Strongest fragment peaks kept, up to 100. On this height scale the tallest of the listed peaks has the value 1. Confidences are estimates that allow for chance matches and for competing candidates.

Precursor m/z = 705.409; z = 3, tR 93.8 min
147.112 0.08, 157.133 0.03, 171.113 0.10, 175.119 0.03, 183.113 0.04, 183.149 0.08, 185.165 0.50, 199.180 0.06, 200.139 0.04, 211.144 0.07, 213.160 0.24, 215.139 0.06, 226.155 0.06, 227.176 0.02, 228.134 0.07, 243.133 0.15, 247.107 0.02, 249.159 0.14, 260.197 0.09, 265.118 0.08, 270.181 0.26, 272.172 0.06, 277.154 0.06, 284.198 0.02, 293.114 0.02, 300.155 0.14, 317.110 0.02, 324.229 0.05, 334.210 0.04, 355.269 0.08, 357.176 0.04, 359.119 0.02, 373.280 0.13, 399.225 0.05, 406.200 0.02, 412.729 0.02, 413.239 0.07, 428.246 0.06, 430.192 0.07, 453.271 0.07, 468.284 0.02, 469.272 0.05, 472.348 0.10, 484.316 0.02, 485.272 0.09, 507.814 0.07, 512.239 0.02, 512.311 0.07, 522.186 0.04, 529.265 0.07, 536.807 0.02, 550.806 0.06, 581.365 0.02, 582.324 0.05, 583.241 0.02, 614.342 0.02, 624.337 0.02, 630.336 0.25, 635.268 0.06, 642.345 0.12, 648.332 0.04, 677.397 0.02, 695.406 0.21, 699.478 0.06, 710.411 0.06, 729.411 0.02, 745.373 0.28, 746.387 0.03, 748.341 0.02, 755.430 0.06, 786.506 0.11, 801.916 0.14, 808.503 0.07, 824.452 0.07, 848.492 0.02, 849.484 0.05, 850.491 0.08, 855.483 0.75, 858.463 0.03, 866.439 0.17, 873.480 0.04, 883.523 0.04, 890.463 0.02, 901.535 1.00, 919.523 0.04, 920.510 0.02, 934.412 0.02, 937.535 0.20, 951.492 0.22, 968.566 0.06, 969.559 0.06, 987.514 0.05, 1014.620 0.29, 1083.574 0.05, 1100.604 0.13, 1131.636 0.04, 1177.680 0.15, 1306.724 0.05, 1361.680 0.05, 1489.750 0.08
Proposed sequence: LNKEPIIEYLN[+0.9840]SNIVLLK
Match probability: 99%
Mods: deamidation on N11 | Chemical formula: C98H164N22O29 | Theoretical neutral mass: 2113.2035 Da | Share of listed intensity explained: 38% | Bonds covered: 14 of 17 | Order not shown by the fragments: L1-N2, K3-E4, N13-I14
Annotation: y(1) (147.112) | y(2) (260.197) | y(3) (373.280) | y(4) (472.348) | y(6) (699.478) | y(7) (786.506) | y(8) (901.535) | y(9) (1014.620) | y(9)++ (507.814) | y(10) (1177.680) | y(11) (1306.724) | y(12)++ (710.411) | b(2) (228.134) | b(4) (485.272) | b(5) (582.324) | b(6) (695.406) | b(8) (937.535) | b(8)++ (469.272) | b(9) (1100.604) | b(9)++ (550.806) | y(3)-H2O (355.269) | y(8)-H2O (883.523) | b(6)-H2O (677.397) | b(8)-H2O (919.523) | b(8)-NH3 (920.510) | b(9)-NH3 (1083.574) | a(2) (200.139) | int(N[+0.9840]SN) (317.110) | int(PII) (324.229) | int(IEY) (406.200) | int(LN[+0.9840]SN) (430.192) | int(EPII) (453.271) | int(KEPI) (468.284)

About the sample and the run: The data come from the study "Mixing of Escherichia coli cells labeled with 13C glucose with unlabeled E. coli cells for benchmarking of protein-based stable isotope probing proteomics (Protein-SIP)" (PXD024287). The sample material stems from Escherichia coli. Conditions of this sample: strain: K-12; material: cell pellet; medium: M9 minimal medium with glucose. Digest: trypsin. Fragmentation was carried out by HCD, with Q Exactive Plus as the instrument.